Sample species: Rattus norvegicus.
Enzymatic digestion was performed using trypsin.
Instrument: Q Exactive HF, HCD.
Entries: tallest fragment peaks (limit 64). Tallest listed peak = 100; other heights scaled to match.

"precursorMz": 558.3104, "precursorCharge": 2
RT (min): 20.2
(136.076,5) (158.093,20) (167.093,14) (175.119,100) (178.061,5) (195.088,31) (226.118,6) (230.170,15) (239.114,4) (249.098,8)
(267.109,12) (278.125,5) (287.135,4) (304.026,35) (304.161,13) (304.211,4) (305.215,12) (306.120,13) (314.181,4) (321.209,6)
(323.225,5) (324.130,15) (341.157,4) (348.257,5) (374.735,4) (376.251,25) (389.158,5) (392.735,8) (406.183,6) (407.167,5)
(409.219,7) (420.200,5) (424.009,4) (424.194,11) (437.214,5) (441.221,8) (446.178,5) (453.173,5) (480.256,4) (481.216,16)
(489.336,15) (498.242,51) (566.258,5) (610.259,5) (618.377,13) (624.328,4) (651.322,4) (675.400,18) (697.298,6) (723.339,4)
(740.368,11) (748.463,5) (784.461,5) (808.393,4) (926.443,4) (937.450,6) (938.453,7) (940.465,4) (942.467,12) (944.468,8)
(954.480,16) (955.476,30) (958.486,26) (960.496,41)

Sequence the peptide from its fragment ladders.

The precursor sits at m/z 558.3104 with charge 2+, so the neutral mass is 1114.606 Da.

y series | from C-terminus | start H2O + H+ (19.018):
y1 175.119: +156.101 = R
y2 304.161: +129.042 = E
y3 441.221: +137.060 = H
y4 498.242: +57.021 = G
y6 740.368: +242.126 = a gap that could be E + L/I
From the last y ion to the intact peptide (MH+): 375.25 = A with the terminal +304.21

b series | from N-terminus | start H+ (1.007):
b1 376.251: +375.244 = A with the terminal +304.21
b2 489.336: +113.085 = L/I
b3 618.377: +129.041 = E
b4 675.400: +57.023 = G
Last b ion to MH+ minus water: 422.20 = a gap of unknown composition

The match is (+304.21)-ALEGHER (calculated mass 1114.606 Da). These steps cannot tell L from I.

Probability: 98%
Ion assignments:
- y1, 175.12
- y2, 304.16
- y3, 441.22
- y4, 498.24
- y6, 740.37
- b1, 376.25
- b2, 489.34
- b3, 618.38
- b4, 675.40
- y1-NH3, 158.09
- y2-NH3, 287.14
- y3-NH3, 424.19
- y4-NH3, 481.22
- y5-NH3, 610.26
- y6-NH3, 723.34
- a1, 348.26
- internal GH-CO, 167.09
- internal GH, 195.09
- internal HE-CO, 239.11
- internal HE-H2O, 249.10
- internal HE, 267.11
- internal EGH-H2O, 306.12
- internal EGH, 324.13
- internal LEGH, 437.21
- internal EGHE, 453.17
- intact tag, 305.22